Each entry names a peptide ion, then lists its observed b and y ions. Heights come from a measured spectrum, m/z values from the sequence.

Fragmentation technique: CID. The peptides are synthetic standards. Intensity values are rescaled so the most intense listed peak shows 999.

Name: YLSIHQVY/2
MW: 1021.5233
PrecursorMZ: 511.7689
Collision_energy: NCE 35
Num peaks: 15
182.0812 290 y1
277.1547 340 b2
281.1496 30 y2
364.1867 50 b3
371.6978 20 b6 2+
409.2082 20 y3
421.2320 210 b7 2+
430.2372 20 y7 2+
546.2671 70 y4
614.3297 40 b5
659.3511 60 y5
742.3882 60 b6
746.3832 999 y6
841.4567 759 b7
859.4672 30 y7

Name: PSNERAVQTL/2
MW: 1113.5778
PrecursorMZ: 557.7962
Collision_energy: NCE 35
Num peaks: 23
185.0921 69 b2
233.1496 327 y2
292.6430 34 b5 2+
299.1350 52 b3
344.2110 103 y6 2+
361.2082 155 y3
377.6957 52 b7 2+
408.7323 34 y7 2+
428.1776 258 b4
441.7250 827 b8 2+
460.2766 52 y4
465.7538 69 y8 2+
492.2489 999 b9 2+
509.2698 86 y9 2+
531.3137 52 y5
584.2787 86 b5
655.3158 121 b6
687.4148 172 y6
754.3842 792 b7
816.4574 52 y7
882.4428 551 b8
930.5003 155 y8
1017.5323 103 y9

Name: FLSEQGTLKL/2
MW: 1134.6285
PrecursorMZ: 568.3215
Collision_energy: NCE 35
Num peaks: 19
260.1969 130 y2
261.1598 310 b2
348.1918 50 b3
373.2809 40 y3
438.2453 50 y8 2+
474.3286 50 y4
477.2344 50 b4
494.7873 50 y9 2+
502.7742 519 b9 2+
531.3501 100 y5
605.2930 90 b5
659.4086 80 y6
662.3144 20 b6
763.3621 60 b7
788.4512 50 y7
875.4833 999 y8
876.4462 699 b8
988.5673 30 y9
1004.5411 80 b9

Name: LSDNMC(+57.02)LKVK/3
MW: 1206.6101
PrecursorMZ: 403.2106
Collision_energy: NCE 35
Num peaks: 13
147.1128 10 y1
201.1234 110 b2
246.1812 10 y2
316.1503 10 b3
324.1991 10 y5 2+
374.2762 20 y3
389.7193 30 y6 2+
430.1932 10 b4
446.7408 100 y7 2+
487.3603 30 y4
504.2543 759 y8 2+
547.7703 999 y9 2+
647.3909 20 y5